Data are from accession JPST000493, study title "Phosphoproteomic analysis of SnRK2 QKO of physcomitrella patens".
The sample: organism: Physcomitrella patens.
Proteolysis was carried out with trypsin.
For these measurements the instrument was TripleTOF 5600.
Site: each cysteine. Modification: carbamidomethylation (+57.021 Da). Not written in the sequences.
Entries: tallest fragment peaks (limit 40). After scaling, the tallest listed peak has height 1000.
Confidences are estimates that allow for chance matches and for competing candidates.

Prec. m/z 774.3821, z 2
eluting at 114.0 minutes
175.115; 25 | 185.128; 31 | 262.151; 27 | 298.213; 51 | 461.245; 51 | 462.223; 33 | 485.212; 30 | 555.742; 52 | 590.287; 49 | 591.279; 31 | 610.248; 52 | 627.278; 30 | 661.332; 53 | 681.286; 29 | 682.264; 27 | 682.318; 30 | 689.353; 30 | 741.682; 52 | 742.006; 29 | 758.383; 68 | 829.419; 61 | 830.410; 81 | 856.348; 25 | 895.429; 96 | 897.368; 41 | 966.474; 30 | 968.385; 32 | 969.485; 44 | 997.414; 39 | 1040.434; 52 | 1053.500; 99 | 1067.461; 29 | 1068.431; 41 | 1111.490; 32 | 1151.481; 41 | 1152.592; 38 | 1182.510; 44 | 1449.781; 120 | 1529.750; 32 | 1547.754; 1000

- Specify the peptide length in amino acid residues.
  The peptide is 14 residues long.

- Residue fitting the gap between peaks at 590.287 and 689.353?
  The gap amounts to 99.066; the matching residue is valine (V) at residue mass 99.068.

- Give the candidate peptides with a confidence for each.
  1) IAIVSAHS[+79.9663]VETGQR	0.99

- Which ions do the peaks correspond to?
  175.115: y1 +R | 461.245: y4 +TGQ | 590.287: y5 +E | 689.353: y6 +V | 856.348: y7 +S[+79.9663] | 1151.481: y10 +SAH | 682.318: y12^2+ +IV | 185.128: b2 +IA | 298.213: b3 +I | 758.383: y7-H3PO4 | 895.429: y8-H3PO4 | 966.474: y9-H3PO4 | 1053.500: y10-H3PO4 | 1547.754: parent

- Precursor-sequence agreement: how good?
  Theoretical m/z 774.3825; mass error -0.5 ppm.

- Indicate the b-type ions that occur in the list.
  b2 and b3.

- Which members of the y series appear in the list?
  y1, y4, y5, y6, y7, y10 and y12.

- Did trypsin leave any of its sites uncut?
  No missed cleavages.